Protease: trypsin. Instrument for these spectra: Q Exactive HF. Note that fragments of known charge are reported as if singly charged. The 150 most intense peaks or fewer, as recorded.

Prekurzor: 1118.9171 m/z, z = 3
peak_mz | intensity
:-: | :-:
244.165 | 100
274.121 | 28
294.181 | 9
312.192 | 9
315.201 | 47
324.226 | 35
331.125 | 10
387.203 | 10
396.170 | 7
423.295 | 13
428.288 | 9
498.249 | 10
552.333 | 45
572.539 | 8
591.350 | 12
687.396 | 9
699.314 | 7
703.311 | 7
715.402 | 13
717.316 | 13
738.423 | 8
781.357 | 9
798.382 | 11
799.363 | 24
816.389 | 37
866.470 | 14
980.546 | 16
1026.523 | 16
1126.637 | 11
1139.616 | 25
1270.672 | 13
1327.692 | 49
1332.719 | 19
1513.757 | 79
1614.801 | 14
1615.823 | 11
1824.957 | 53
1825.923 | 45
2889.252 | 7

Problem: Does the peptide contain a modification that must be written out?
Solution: Yes, this peptide has carbamidomethylation on C2.

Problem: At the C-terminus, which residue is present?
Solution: Lysine, written K.

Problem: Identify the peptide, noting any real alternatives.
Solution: LC(cam)LSNEVPLLVEYPLTGEGGSFLQFYLAPK (confidence 0.99)

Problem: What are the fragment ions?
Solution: 244.17 y2 | 1513.76 y14 | 1824.96 y17 | 1327.69 y12 | 315.20 y3 | 552.33 int(PLLVE) | 816.39 b7 | 324.23 int(PLL) | 274.12 b2 | 1139.62 b10 | 799.36 b7-NH3 | 1026.52 b9 | 1614.80 y15 | 866.47 y7 | 717.32 b6 | 423.30 int(VPLL) | 1270.67 y11 | 715.40 int(PLLVEY) | 591.35 y5 | 798.38 b7-H2O | 1126.64 y9 | 331.13 int(SNE) | 387.20 b3 | 312.19 int(PLT) | 428.29 y4 | 294.18 int(PLT-H2O) | 738.42 y6 | 699.31 b6-H2O

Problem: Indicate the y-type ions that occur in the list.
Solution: y2, y3, y4, y5, y6, y7, y9, y11, y12, y14, y15 and y17.